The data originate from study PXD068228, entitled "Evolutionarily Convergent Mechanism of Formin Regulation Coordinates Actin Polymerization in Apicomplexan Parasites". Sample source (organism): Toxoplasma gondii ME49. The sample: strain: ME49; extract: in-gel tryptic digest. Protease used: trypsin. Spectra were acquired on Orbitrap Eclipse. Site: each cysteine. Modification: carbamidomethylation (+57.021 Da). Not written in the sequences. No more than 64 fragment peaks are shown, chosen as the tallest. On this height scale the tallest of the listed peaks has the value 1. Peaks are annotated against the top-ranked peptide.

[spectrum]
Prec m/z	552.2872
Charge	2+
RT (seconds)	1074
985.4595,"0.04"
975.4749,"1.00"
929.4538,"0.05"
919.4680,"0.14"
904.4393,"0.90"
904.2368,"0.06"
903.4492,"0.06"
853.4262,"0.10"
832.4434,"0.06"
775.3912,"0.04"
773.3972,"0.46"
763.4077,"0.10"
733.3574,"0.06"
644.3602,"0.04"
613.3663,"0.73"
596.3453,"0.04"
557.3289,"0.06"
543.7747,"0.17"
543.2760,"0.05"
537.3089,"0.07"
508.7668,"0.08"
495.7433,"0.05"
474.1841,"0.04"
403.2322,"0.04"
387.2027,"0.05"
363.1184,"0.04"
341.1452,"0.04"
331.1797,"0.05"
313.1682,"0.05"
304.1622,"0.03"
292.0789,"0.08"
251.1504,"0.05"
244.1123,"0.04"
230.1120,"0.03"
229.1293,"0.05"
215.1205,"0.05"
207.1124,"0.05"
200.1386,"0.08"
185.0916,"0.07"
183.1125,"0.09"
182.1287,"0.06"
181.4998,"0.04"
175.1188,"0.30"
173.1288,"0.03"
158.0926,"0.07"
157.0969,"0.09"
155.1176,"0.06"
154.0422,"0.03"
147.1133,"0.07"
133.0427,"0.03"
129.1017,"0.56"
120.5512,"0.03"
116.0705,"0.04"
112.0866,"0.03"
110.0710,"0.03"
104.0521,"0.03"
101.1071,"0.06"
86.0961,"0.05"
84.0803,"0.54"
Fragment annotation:
84.0803  immonium K-NH3
86.0961  immonium L/I
101.1071  a1
104.0521  immonium M
112.0866  immonium R-NH3
133.0427  immonium C(cam)
158.0926  y1-NH3
175.1188  y1
182.1287  b2-H2O
183.1125  b2-NH3
200.1386  b2
292.0789  int MC
304.1622  y2
313.1682  b3-H2O
331.1797  b3
363.1184  int AMC
387.2027  y6(2+)
403.2322  y3
474.1841  b4-NH3
543.7747  parent-NH3(2+)
596.3453  y5-NH3
613.3663  y5
773.3972  y6
904.4393  y7
929.4538  b8
975.4749  y8
Match: KAMCPIVER - high, 99%
Mods: only the fixed ones | Molecular formula: C46H82N14O13S2 | Theoretical neutral mass: 1102.5627 Da | Precursor mass error: -2.6 ppm | Matched intensity: 68% | Bonds covered: 7 of 8 | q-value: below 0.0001 | Precursor neutral mass: 1102.560 Da | Stretches of unproven order: P5-I6